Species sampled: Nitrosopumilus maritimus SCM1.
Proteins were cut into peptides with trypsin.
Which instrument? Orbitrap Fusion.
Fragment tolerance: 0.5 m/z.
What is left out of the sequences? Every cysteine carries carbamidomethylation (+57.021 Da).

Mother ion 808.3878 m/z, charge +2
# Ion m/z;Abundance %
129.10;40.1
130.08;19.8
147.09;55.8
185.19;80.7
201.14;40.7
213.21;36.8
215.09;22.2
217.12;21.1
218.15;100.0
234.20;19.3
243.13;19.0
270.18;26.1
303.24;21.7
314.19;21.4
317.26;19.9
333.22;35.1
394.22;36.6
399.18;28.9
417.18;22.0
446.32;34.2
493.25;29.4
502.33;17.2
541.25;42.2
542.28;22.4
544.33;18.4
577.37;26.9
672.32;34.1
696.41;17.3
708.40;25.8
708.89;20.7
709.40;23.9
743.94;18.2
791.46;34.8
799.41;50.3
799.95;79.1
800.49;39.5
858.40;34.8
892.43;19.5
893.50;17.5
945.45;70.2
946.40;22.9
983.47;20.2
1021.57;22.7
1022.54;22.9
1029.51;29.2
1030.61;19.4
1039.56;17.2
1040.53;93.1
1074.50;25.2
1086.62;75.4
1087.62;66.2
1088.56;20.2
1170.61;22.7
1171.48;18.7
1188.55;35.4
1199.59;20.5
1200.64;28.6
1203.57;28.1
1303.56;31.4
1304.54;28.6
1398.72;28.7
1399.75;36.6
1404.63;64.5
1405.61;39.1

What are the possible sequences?
  EASELGHDTVMLDAK | 0.99

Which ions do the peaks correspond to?
218.15 [y(2)] | 1086.62 [y(10)] | 147.09 [y(1)] | 799.41 [precursor-18^2+] | 201.14 [b(2)] | 129.10 [y(1)-18] | 333.22 [y(3)] | 446.32 [y(4)] | 1029.51 [y(9)] | 399.18 [b(4)-18] | 1398.72 [b(13) or y(13)-17] | 577.37 [y(5)] | 270.18 [b(3)-18] | 708.40 [y(13)^2+] | 1170.61 [b(11)] | 1021.57 [b(10)-18] | 417.18 [b(4)] | 1199.59 [y(11)] | 892.43 [y(8)] | 1030.61 [y(9) 13C] | 1171.48 [b(11) 13C] | 743.94 [y(14)^2+] | 696.41 [a(7)] | 502.33 [a(5)] | 1039.56 [b(10)]

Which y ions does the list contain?
y1, y2, y3, y4, y5, y8, y9, y10, y11, y13 and y14.

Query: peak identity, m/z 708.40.
Identity of m/z 708.40: y(13)^2+ - the last 13 residues (SELGHDTVMLDAK), charge 2+.

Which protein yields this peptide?
Lysine biosynthesis enzyme LysX (Nmar_1288, A9A1K5), residues 21 to 35.